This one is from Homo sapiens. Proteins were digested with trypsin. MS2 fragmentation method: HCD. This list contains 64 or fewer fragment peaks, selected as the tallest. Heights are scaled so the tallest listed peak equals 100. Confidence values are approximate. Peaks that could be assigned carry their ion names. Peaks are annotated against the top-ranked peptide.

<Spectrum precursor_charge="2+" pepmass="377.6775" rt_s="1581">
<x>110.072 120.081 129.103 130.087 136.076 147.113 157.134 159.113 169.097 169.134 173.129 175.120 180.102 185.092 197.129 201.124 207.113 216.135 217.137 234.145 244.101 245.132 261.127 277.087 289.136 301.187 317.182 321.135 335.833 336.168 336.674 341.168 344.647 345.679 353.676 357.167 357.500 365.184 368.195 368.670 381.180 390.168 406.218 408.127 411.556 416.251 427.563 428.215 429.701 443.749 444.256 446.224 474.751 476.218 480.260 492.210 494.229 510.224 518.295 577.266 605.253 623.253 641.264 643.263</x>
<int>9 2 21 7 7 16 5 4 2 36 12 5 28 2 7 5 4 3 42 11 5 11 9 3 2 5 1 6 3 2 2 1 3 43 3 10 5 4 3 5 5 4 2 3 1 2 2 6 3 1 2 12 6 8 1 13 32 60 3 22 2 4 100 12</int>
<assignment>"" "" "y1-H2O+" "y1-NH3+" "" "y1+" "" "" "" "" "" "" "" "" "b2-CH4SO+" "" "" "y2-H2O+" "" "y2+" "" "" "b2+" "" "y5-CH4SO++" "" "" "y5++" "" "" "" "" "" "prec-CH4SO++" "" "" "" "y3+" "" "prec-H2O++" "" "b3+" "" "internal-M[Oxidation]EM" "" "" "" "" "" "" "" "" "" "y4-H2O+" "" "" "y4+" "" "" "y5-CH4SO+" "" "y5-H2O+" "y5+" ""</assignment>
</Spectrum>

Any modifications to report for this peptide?
Yes, it carries oxidation on M2.

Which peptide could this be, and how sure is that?
LM[Oxidation]EMSK (strong, 90%); or LMEM[Oxidation]SK (very weak, 5%)
The site of the modification is ambiguous.

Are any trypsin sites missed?
It has none.